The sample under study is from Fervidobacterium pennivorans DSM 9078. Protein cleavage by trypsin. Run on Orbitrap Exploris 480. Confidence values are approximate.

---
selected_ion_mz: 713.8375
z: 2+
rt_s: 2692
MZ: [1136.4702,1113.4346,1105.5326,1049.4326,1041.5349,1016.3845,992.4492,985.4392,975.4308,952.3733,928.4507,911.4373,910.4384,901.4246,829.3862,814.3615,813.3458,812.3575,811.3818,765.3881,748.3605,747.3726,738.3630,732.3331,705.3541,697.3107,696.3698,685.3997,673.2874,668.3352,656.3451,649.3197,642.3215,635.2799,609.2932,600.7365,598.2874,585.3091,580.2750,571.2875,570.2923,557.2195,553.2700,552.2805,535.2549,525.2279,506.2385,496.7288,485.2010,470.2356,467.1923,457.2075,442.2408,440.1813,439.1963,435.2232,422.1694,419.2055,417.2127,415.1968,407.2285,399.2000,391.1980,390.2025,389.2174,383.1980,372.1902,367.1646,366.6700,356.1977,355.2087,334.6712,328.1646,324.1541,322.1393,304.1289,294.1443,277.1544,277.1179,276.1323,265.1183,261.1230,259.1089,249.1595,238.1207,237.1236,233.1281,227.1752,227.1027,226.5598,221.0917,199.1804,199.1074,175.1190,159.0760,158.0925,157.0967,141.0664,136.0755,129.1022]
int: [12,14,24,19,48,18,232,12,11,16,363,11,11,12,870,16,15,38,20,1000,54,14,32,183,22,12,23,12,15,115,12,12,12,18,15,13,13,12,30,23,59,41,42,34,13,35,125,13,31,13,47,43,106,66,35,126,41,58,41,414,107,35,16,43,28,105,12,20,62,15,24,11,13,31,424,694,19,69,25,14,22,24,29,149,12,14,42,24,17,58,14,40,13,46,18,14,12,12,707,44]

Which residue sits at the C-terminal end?
Arginine, written R.

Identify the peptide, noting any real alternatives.
GTYIYPPEPSM[+15.9949]R [98%]

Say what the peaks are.
136.0755 → immonium Y
141.0664 → b2-18
158.0925 → y1-17
159.0760 → b2
175.1190 → y1
199.1074 → internal PE-28
227.1027 → internal PE
233.1281 → internal YP-28
237.1236 → internal TY-28
249.1595 → internal YI-28
261.1230 → internal YP
265.1183 → internal TY
277.1544 → internal YI
294.1443 → a3
304.1289 → b3-18
322.1393 → b3
324.1541 → internal PPE
334.6712 → y6-64(2+)
366.6700 → y6(2+)
383.1980 → y7-64(2+)
407.2285 → a4
415.1968 → y7(2+)
417.2127 → b4-18
435.2232 → b4
442.2408 → y4-64
496.7288 → y8(2+)
506.2385 → y4
553.2700 → y9(2+)
570.2923 → a5
580.2750 → b5-18
598.2874 → b5
635.2799 → y5
668.3352 → y6-64
732.3331 → y6
765.3881 → y7-64
811.3818 → y7-18
812.3575 → y7-17
829.3862 → y7
928.4507 → y8-64
975.4308 → y8-17
992.4492 → y8
1041.5349 → y9-64